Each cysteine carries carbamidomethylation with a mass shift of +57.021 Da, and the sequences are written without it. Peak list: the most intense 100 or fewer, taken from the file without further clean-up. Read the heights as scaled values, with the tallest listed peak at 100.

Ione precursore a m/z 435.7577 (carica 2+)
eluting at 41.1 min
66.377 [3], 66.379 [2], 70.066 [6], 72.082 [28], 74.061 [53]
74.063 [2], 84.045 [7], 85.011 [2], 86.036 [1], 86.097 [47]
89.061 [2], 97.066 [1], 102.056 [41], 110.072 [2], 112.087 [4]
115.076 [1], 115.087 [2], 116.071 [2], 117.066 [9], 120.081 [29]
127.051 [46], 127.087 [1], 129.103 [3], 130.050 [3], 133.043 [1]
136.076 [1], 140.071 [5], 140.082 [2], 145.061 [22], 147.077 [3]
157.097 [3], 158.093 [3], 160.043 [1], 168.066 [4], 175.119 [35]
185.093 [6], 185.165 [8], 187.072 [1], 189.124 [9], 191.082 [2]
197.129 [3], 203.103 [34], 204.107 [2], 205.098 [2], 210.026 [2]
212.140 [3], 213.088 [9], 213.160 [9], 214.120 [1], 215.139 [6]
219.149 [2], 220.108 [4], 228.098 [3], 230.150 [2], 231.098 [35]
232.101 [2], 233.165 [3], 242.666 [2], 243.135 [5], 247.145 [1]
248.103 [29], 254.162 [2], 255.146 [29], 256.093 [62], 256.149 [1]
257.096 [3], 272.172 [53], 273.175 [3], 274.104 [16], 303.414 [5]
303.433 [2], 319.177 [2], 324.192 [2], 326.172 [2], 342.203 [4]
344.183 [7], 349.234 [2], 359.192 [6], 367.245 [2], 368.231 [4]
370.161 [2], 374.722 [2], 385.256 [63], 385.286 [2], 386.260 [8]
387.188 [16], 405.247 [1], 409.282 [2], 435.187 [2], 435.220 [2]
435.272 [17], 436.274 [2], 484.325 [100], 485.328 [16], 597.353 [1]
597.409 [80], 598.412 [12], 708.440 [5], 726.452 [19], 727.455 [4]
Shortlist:
1) (carb)-TELVIPR [0.90]
Modifications: carbamylation on the N-terminus | Elemental formula: C38H67N11O12 | Monoisotopic mass: 869.4971 Da | Mass error: +4.3 ppm | Explained intensity: 70% | Bonds covered: 6 of 6 | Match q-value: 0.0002 | Species: Candidatus Nitrospira | Observed mass: 869.501 Da | Residues whose order the peaks leave open: none
Marked peaks:
immonium P	70.066
immonium V	72.082
immonium T	74.061
immonium E-H2O	84.045
immonium L/I	86.097
immonium E	102.056
immonium R-NH3	112.087
a1	117.066
b1	145.061
y1-NH3	158.093
y1	175.119
internal-LV-CO	185.165
internal-LV	213.160
internal-EL-CO	215.139
y4++	242.666
internal-EL	243.135
y2-H2O	254.162
y2-NH3	255.146
b2-H2O	256.093
y2-NH3 isotope	256.149
b2-H2O isotope	257.096
y2	272.172
y2 isotope	273.175
b2	274.104
internal-ELV-H2O	324.192
internal-ELV	342.203
a3	359.192
y3-H2O	367.245
y3-NH3	368.231
y3	385.256
y3 isotope	386.260
b3	387.188
y4	484.325
y4 isotope	485.328
y5	597.409
y5 isotope	598.412
y6-H2O	708.440
y6	726.452
y6 isotope	727.455

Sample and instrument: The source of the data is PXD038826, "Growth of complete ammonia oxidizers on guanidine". The sample was taken from Candidatus Nitrospira inopinata. Proteomics of the comammox bacterium Nitrospira inopinata grown on guanidine or ammonium as sole substrate. The design compares protein expression between the two substrate treatments, with replicate cultures. The protease used was trypsin. Recorded with HCD fragmentation (instrument: Q Exactive HF).